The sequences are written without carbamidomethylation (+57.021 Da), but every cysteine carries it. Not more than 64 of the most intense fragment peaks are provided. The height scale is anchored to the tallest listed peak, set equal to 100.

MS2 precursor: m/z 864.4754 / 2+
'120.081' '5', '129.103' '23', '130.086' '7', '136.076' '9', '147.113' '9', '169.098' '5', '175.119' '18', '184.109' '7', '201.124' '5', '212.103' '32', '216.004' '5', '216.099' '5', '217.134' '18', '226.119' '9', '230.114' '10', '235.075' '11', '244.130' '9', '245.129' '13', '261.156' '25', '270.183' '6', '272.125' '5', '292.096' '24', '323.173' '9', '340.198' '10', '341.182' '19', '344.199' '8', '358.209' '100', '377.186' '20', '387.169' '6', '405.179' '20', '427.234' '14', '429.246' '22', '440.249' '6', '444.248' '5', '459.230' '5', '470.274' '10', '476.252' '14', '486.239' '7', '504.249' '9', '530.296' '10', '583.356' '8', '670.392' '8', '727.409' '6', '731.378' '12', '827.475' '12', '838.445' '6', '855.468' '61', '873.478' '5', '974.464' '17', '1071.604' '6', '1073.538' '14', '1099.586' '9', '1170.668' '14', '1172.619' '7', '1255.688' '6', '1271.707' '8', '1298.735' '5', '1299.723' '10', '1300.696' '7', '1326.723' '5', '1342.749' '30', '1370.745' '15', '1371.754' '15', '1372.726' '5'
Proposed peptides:
1) RIAELSGQPFVTAPNK (confidence 99%)
Modifications: none
Formula: C77H126N22O23
Explained intensity: 61%
Backbone bonds with an ion: 11 of 15
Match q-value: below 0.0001
From protein: Fumarate hydratase class II (fumC, B4EVY7)
Neutral mass: 1726.936 Da
Order not fixed by the main ion series: R1-E4, P9-F10
Explained peaks: 358.209 = y(3), 855.468 = b(8), 212.103 = internal-PN, 1342.749 = a(13), 261.156 = y(2), 129.103 = y(1)-H2O, 429.246 = y(4), 341.182 = y(3)-NH3, 217.134 = internal-PF-CO, 1371.754 = b(13) iso1, 1370.745 = b(13), 245.129 = internal-PF, 827.475 = a(8), 340.198 = y(3)-H2O, 530.296 = y(5), 470.274 = b(4), 147.113 = y(1), 244.130 = y(2)-NH3, 226.119 = internal-QP, 1099.586 = b(10), 344.199 = internal-PFV, 670.392 = b(6), 583.356 = b(5), 184.109 = internal-PN-CO, 130.086 = y(1)-NH3, 727.409 = b(7), 838.445 = b(8)-NH3, 201.124 = internal-LS, 873.478 = y(8), 120.081 = immonium F, 169.098 = internal-AP

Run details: The study covers Candida albicans and Proteus mirabilis HI4320. Sample conditions: strain: HI4320; medium: KBM cell culture medium; treatment: none (unconditioned medium); time: 5 h. Digestion: trypsin. Spectra from Q Exactive HF.